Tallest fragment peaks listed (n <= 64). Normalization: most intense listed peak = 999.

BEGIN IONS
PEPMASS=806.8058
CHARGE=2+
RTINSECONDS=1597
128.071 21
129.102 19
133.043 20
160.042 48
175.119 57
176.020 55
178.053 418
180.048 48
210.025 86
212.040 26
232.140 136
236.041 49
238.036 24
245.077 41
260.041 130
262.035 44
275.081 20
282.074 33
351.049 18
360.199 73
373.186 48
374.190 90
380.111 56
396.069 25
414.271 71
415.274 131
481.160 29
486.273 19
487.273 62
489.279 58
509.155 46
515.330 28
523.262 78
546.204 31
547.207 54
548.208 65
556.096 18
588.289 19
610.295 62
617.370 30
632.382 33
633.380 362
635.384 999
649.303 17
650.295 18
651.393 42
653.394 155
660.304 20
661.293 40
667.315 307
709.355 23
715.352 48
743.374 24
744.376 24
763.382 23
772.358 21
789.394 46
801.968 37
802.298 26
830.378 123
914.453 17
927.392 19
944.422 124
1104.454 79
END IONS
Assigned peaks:
175.119 y1
232.140 y2
360.199 y3
523.262 y4
610.295 y5
667.315 y6
830.378 y7
944.422 y8
1104.454 y9
380.111 b3
509.155 b4
649.303 y6-H2O
650.295 y6-NH3
927.392 y8-NH3
481.160 a4
396.069 C[+47.9847]DE internal
133.043 immonium C(cam)
Best hit: IC[+47.9847]DEC[+57.0215]NYGSYQGR
Est. probability: 85%
PTMs: trioxidation on C2 and carbamidomethylation on C5
Molecular formula: C63H93N19O27S2
Theoretical neutral mass: 1611.5930 Da
Error: +2.5 ppm
Matched intensity: 25%
Cleavages seen: 10 of 12
Protein match: PHD finger-like domain-containing protein 5A (PHF5A, Q7RTV0)

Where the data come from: Material from Homo sapiens was analysed. RNA pull-down with streptavidin magnetic beads; eluted proteins were run on SDS-PAGE and Coomassie stained, then in-gel digested with trypsin and desalted on C18; analysed by nanoLC-MS/MS (60 min gradient, C18) on a Q Exactive HF-X with DDA in positive mode. Enzymatic digestion was performed using trypsin. Fragment ions were generated by HCD.